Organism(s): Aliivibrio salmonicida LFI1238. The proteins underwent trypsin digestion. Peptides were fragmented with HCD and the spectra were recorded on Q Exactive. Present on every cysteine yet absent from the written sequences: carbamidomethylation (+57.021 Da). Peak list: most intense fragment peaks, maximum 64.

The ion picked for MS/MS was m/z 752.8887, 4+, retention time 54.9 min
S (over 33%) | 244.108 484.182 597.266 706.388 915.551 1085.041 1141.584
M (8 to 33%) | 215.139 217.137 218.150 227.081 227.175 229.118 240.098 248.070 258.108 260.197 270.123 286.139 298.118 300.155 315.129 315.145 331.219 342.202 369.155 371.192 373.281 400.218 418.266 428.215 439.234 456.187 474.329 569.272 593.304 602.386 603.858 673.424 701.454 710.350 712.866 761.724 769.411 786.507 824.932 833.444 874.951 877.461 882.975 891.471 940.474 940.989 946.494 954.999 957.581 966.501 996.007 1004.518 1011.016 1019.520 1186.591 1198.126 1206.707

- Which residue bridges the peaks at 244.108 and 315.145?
  The gap amounts to 71.037; the matching residue is alanine (A) at residue mass 71.037.

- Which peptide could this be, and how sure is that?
  1. WGAADIILMEQDDKTDYKELAQTILK 0.99

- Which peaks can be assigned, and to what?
  260.197 y2
373.281 y3
474.329 y4
602.386 y5
673.424 y6
786.507 y7
915.551 y8
1206.707 y10
603.858 y10++
954.999 y16++
1019.520 y17++
1085.041 y18++
1141.584 y19++
1198.126 y20++
244.108 b2
315.145 b3
946.494 y16-NH3++
1011.016 y17-NH3++
258.108 int AAD
300.155 int ADI
315.129 int GAAD
342.202 int DII
371.192 int AADI

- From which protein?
  Exported protein (VSAL_II0168, B6EQF0), residues 271 to 296.